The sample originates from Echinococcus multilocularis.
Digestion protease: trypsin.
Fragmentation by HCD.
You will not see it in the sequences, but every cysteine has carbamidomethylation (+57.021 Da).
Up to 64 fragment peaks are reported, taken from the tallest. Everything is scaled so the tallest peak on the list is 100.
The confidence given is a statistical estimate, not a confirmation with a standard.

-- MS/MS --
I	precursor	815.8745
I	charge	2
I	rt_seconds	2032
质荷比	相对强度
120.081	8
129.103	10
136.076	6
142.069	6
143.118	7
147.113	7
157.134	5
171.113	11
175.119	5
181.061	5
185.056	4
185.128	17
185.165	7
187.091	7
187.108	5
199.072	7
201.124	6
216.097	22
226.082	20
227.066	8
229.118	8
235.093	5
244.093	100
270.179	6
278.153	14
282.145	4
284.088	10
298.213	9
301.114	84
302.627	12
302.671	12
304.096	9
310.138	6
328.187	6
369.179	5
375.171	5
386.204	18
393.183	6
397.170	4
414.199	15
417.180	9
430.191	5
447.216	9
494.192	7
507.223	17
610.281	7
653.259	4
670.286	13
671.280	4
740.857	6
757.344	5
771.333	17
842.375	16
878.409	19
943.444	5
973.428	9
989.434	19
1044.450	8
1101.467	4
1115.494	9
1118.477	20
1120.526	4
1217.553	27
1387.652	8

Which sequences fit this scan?
NEGIVEFATYNDMK [very high, 99%]

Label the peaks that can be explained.
147.113 is y1; 278.153 is y2; 393.183 is y3; 507.223 is y4; 670.286 is y5; 771.333 is y6; 842.375 is y7; 989.434 is y8; 1118.477 is y9; 1217.553 is y10; 1387.652 is y12; 244.093 is b2; 301.114 is b3; 414.199 is b4; 129.103 is y1-H2O; 375.171 is y3-H2O; 653.259 is y5-NH3; 1101.467 is y9-NH3; 226.082 is b2-H2O; 227.066 is b2-NH3; 284.088 is b3-NH3; 397.170 is b4-NH3; 943.444 is b9-H2O; 216.097 is a2; 386.204 is a4; 201.124 is internal VE-CO; 229.118 is internal VE; 270.179 is internal GIV; 494.192 is internal TYND; 120.081 is immonium F; 136.076 is immonium Y
Probably co-isolated: IGMDVAASEFYQDGK (2+), giving 171.113 is b2; 417.180 is b4; 610.281 is y5; 973.428 is y8; 1115.494 is y10